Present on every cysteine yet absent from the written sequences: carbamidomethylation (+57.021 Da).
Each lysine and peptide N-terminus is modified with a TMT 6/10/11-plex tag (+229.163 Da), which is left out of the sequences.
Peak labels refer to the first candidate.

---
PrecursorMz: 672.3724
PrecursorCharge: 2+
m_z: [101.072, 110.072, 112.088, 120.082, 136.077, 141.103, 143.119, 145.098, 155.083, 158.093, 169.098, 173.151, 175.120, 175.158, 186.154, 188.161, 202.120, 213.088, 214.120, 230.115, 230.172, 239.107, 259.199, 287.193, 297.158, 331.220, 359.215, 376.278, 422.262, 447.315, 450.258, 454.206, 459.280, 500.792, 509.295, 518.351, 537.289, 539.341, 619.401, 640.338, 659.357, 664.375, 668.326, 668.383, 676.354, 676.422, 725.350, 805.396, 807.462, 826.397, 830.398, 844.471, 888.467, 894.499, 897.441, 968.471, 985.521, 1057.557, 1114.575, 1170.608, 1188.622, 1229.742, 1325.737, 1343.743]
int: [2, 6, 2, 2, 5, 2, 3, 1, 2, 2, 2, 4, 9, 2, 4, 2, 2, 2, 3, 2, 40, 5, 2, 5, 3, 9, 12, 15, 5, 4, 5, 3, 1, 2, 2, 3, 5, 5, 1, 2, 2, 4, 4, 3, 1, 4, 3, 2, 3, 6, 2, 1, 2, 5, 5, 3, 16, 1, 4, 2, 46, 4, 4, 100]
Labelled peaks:
376.28  y1 +K
447.32  y2 +A
518.35  y3 +A
619.40  y4 +T
676.42  y5 +G
807.46  y6 +M
894.50  y7 +S
1057.56  y8 +Y
287.19  b1 +G
450.26  b2 +Y
537.29  b3 +S
668.33  b4 +M
725.35  b5 +G
826.40  b6 +T
897.44  b7 +A
968.47  b8 +A
259.20  a1
422.26  a2
509.30  a3
640.34  a4
1343.74  prec
230.12  internal GTA
136.08  immonium Y
230.17  intact tag
Call: GYSMGTAAK (99%)
Modifications: only the fixed ones
Elemental formula: C53[13C]8H100N12[15N]2O17S
Explained intensity: 56%
Bond coverage: 8 of 8
Observed mass: 1342.730 Da
Order taken from the database: none

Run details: organism=Cupriavidus necator H16. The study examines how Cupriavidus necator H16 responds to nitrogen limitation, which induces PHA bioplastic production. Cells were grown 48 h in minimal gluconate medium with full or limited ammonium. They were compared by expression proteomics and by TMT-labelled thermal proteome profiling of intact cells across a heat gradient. The sample: strain: H16; material: cells. The digest was prepared with trypsin. The data come from Q Exactive. The peak lists were processed by MaxQuant, which moves fragments of known charge to their 1+ m/z.